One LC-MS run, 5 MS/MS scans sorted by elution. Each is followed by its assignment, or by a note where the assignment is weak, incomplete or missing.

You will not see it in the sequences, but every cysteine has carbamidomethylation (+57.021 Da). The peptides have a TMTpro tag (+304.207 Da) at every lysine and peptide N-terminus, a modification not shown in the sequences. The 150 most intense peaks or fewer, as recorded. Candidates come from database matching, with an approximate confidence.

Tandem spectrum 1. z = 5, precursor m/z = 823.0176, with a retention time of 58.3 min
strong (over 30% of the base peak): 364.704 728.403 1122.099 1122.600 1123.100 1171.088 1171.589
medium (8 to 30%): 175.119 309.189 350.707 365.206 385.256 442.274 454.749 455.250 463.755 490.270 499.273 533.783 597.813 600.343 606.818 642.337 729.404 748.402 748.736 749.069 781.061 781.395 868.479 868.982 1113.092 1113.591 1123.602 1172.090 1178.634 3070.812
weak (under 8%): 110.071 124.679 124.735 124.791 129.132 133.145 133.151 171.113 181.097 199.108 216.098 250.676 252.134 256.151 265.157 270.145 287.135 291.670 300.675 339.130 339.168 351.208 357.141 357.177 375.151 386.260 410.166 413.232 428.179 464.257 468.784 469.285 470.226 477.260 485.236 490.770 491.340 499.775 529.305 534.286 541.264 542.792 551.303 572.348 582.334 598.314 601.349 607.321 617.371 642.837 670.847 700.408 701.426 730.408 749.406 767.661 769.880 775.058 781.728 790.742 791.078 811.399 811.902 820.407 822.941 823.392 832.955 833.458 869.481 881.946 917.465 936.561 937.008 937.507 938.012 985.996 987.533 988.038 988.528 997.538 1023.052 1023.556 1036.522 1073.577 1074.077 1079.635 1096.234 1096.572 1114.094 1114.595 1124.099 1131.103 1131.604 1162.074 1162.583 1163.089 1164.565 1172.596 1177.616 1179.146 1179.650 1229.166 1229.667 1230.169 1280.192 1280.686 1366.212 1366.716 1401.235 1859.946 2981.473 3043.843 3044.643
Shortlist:
1. HSAQPTASQAGDTTIPTATHASAQALDRPTATVS[Phospho]PLR (0.80)
2. HSAQPTASQAGDTTIPTATHASAQALDRPTAT[Phospho]VSPLR (0.10)
3. HSAQPTASQAGDTTIPTATHASAQALDRPT[Phospho]ATVSPLR (0.05)
Localization is not certain.
Matched peaks, assuming the first:
ion	m/z
immonium H	110.071
tag reporter	129.132
tag reporter	133.145
tag reporter	133.151
internal-PT-28	171.113
y1	175.119
internal-PT-18	181.097
internal-PT	199.108
internal-SQ	216.098
internal-PTA-18	252.134
b2-18(2+)	256.151
b2(2+)	265.157
internal-PTA	270.145
internal-SAQ	287.135
b3-18(2+)	291.670
b3(2+)	300.675
internal-PTAS	357.177
b4(2+)	364.704
b4(2+) M+1	365.206
internal-GDTT	375.151
y3	385.256
y3 M+1	386.260
b5(2+)	413.232
b1	442.274
b6-18(2+)	454.749
b6-18(2+) M+1	455.250
b6(2+)	463.755
b6(2+) M+1	464.257
internal-PTASQ	485.236
b7-18(2+)	490.270
b7-18(2+) M+1	490.770
b7(2+)	499.273
b7(2+) M+1	499.775
b2	529.305
b8-18(2+)	533.783
b8-18(2+) M+1	534.286
b8(2+)	542.792
a3	572.348
b3-18	582.334
b9-18(2+)	597.813
b9-18(2+) M+1	598.314
b3	600.343
b3 M+1	601.349
b9(2+)	606.818
b9(2+) M+1	607.321
b10(2+)	642.337
b10(2+) M+1	642.837
b11(2+)	670.847
a4	700.408
b4	728.403
b4 M+1	729.404
b4 M+2	730.408
b13-18(2+)	769.880
y22(3+)	781.061
y22(3+) M+1	781.395
y22(3+) M+2	781.728
b14-18(2+)	820.407
y16-98(2+)	832.955
y16-98(2+) M+1	833.458
y17-98(2+)	868.479
y17-98(2+) M+1	868.982
y17-98(2+) M+2	869.481
y16(2+)	881.946
y17(2+)	917.465
y18-98(2+)	937.008
y18-98(2+) M+1	937.507
y18-98(2+) M+2	938.012
y18(2+)	985.996
y19-98(2+)	987.533
y19-98(2+) M+1	988.038
b7	997.538
y20-98(2+)	1023.052
y20-98(2+) M+1	1023.556
y19(2+)	1036.522
y21-98(2+)	1073.577
y21-98(2+) M+1	1074.077
y10-98	1079.635
y22-98(2+)	1122.099
y22-98(2+) M+1	1122.600
y22-98(2+) M+2	1123.100
y22-98(2+) M+3	1123.602
y22-18(2+)	1162.074
y22-18(2+) M+1	1162.583
y22-18(2+) M+2	1163.089
y22(2+)	1171.088
y22(2+) M+1	1171.589
y22(2+) M+2	1172.090
y22(2+) M+3	1172.596
y10	1177.616
y23-98(2+)	1178.634
y23-98(2+) M+1	1179.146
y23-98(2+) M+2	1179.650
y24-98(2+)	1229.166
y24-98(2+) M+1	1229.667
y24-98(2+) M+2	1230.169

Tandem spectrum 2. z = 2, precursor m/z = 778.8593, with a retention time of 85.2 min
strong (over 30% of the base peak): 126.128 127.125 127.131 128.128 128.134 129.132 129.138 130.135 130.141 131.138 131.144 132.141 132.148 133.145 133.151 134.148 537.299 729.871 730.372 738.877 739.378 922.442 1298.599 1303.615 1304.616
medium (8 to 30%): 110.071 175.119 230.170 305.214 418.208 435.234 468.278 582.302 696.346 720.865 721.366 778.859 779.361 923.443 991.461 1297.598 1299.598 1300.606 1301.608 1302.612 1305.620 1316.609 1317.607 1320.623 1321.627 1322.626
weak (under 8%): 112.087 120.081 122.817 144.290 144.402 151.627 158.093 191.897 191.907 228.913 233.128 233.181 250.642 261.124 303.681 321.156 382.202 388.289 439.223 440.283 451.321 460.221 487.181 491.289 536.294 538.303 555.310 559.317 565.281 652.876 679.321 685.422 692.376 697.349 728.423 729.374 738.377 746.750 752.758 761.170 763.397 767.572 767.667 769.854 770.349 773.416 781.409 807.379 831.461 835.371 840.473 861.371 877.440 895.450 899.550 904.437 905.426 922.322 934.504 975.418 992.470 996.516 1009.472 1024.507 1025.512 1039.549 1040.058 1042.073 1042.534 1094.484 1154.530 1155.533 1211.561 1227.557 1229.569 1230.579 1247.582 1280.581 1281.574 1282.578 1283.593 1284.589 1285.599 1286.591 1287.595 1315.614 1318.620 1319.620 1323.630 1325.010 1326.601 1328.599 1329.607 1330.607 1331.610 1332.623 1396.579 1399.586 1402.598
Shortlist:
1. YS[Phospho]PENFPYR (0.99)
Matched peaks:
ion	m/z
immonium R-17	112.087
immonium F	120.081
tag reporter	126.128
tag reporter	127.125
tag reporter	127.131
tag reporter	128.128
tag reporter	128.134
tag reporter	129.132
tag reporter	129.138
tag reporter	130.135
tag reporter	130.141
tag reporter	131.138
tag reporter	131.144
tag reporter	132.141
tag reporter	132.148
tag reporter	133.145
tag reporter	133.151
tag reporter	134.148
y1-17	158.093
y1	175.119
internal-PY-28	233.128
internal-PY	261.124
intact tag	305.214
y2-17	321.156
y3-17	418.208
y3	435.234
a1	440.283
b1	468.278
b2-98	537.299
b2-98 M+1	538.303
y4-17	565.281
y4	582.302
y5-17	679.321
y5	696.346
y5 M+1	697.349
precursor-98(2+)	729.871
precursor-98(2+) M+1	730.372
b4-98	763.397
precursor-18(2+)	769.854
precursor-18(2+) M+1	770.349
precursor(2+)	778.859
precursor(2+) M+1	779.361
y6-18	807.379
b4	861.371
b5-98	877.440
y7-18	904.437
y7	922.442
y7 M+1	923.443
b5	975.418
y8-98	991.461
y8-98 M+1	992.470
b6-98	1024.507
b6-98 M+1	1025.512

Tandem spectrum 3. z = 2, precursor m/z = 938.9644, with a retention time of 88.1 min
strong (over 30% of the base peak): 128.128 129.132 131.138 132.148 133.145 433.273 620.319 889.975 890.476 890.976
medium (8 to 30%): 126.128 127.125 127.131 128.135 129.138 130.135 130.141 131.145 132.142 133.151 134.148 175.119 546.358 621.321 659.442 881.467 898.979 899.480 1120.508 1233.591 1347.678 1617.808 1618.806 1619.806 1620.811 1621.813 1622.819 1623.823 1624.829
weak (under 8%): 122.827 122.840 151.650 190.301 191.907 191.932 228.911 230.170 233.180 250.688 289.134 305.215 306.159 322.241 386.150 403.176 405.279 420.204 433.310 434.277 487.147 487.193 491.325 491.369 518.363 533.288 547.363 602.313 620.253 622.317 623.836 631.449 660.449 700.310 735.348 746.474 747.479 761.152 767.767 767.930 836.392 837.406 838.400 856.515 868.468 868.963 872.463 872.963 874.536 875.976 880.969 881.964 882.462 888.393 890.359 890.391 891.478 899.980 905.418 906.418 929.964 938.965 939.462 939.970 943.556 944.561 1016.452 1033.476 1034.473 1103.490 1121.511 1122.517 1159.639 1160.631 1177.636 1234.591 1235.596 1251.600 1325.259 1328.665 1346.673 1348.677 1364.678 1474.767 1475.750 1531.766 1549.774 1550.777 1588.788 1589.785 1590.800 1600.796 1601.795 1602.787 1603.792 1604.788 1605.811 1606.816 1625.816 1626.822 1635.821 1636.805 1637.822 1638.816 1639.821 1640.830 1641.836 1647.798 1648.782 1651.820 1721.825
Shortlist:
1. QILSQS[Phospho]TDSLNMR (0.98)
Matched peaks:
ion	m/z
tag reporter	126.128
tag reporter	127.125
tag reporter	127.131
tag reporter	128.128
tag reporter	128.135
tag reporter	129.132
tag reporter	129.138
tag reporter	130.135
tag reporter	130.141
tag reporter	131.138
tag reporter	131.145
tag reporter	132.142
tag reporter	132.148
tag reporter	133.145
tag reporter	133.151
tag reporter	134.148
y1	175.119
y2-17	289.134
intact tag	305.215
y2	306.159
y3-17	403.176
a1	405.279
y3	420.204
b1	433.273
b1 M+1	434.277
a2	518.363
y4	533.288
b2	546.358
b2 M+1	547.363
y5-18	602.313
y5	620.319
y5 M+1	621.321
a3	631.449
b3	659.442
b3 M+1	660.449
y6	735.348
b4	746.474
b4 M+1	747.479
y7	836.392
b5-18	856.515
b5	874.536
precursor-98(2+)	889.975
precursor-98(2+) M+1	890.476
precursor-98(2+) M+2	890.976
precursor-98(2+) M+3	891.478
y8-98	905.418
y8-98 M+1	906.418
precursor-18(2+)	929.964
precursor(2+)	938.965
precursor(2+) M+1	939.462
precursor(2+) M+2	939.970
b6-98	943.556
b6-98 M+1	944.561
y9-98	1033.476
y9-98 M+1	1034.473
y10-98	1120.508
y10-98 M+1	1121.511
y10-98 M+2	1122.517
b8-98	1159.639
y11-98	1233.591
y11-98 M+1	1234.591
y11-98 M+2	1235.596
y12-98	1346.673
y12-98 M+1	1347.678
y12-98 M+2	1348.677

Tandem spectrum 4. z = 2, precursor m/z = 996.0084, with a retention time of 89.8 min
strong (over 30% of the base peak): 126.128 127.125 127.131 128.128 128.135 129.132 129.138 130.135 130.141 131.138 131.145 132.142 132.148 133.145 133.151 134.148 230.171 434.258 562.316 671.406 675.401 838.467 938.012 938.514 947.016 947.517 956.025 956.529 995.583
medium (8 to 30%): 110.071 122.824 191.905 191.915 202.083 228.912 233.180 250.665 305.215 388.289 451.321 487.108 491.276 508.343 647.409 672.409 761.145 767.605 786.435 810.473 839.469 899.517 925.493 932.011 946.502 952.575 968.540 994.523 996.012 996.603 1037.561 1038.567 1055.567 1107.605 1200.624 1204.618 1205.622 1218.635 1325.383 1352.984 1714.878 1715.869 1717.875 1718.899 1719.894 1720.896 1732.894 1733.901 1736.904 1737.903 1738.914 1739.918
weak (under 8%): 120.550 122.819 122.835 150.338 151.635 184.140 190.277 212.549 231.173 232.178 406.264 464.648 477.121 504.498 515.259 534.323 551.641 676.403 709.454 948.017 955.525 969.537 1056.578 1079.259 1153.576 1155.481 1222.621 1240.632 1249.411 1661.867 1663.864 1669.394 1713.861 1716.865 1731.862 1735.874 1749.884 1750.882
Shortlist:
1. EQIYSS[Phospho]LDYGK (0.99)
Matched peaks:
ion	m/z
tag reporter	126.128
tag reporter	127.125
tag reporter	127.131
tag reporter	128.128
tag reporter	128.135
tag reporter	129.132
tag reporter	129.138
tag reporter	130.135
tag reporter	130.141
tag reporter	131.138
tag reporter	131.145
tag reporter	132.142
tag reporter	132.148
tag reporter	133.145
tag reporter	133.151
tag reporter	134.148
intact tag	305.215
a1	406.264
b1	434.258
y1	451.321
y2	508.343
a2	534.323
b2	562.316
a3	647.409
y3	671.406
y3 M+1	672.409
b3	675.401
b3 M+1	676.403
y4	786.435
a4	810.473
b4	838.467
b4 M+1	839.469
y5	899.517
b5	925.493
precursor-98(2+)	947.016
precursor-98(2+) M+1	947.517
precursor-98(2+) M+2	948.017
y6-98	968.540
y6-98 M+1	969.537
precursor(2+)	996.012
y7-98	1055.567
y7-98 M+1	1056.578
b7-98	1107.605
y8-98	1218.635
b8-98	1222.621

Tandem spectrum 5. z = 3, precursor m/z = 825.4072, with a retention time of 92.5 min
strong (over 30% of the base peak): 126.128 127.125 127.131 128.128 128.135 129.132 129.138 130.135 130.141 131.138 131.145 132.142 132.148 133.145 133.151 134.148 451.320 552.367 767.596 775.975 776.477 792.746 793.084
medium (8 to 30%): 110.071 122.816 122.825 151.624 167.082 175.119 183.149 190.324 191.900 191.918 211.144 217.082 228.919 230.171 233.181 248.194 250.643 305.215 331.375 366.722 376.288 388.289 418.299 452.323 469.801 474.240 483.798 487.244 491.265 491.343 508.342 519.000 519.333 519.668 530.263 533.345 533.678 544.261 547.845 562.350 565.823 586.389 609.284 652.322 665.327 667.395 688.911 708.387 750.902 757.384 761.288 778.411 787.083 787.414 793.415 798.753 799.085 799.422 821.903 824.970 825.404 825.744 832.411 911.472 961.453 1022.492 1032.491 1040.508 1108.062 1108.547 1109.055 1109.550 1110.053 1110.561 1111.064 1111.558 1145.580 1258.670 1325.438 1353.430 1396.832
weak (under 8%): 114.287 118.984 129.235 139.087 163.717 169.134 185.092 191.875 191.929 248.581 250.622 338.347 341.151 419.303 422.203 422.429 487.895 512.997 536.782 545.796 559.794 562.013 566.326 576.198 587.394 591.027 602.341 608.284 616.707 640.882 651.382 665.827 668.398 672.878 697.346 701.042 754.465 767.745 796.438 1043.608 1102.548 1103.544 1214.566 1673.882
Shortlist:
1. TRTS[Phospho]QEELLAEMVQGQNR (0.60)
2. T[Phospho]RTSQEELLAEMVQGQNR (0.25)
3. TRT[Phospho]SQEELLAEMVQGQNR (0.15)
Localization is not certain.
Matched peaks, assuming the first:
ion	m/z
tag reporter	126.128
tag reporter	127.125
tag reporter	127.131
tag reporter	128.128
tag reporter	128.135
tag reporter	129.132
tag reporter	129.138
tag reporter	130.135
tag reporter	130.141
tag reporter	131.138
tag reporter	131.145
tag reporter	132.142
tag reporter	132.148
tag reporter	133.145
tag reporter	133.151
tag reporter	134.148
y1	175.119
intact tag	305.215
b4-98(2+)	366.722
y4	474.240
b6(2+)	544.261
b7-98(2+)	559.794
b8(2+)	665.327
b8(2+) M+1	665.827
b9-98(2+)	672.878
b10-98(2+)	708.387
b10(2+)	757.384
precursor-98(3+)	792.746
precursor-98(3+) M+1	793.084
precursor-98(3+) M+2	793.415
b11(2+)	821.903
precursor(3+)	825.404
precursor(3+) M+1	825.744
y7	832.411
y8	961.453
y9	1032.491
y10	1145.580
y11	1258.670

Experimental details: Species of origin: Mus musculus. The peptides result from digestion with trypsin. Instrument = Orbitrap Fusion; fragmentation = HCD.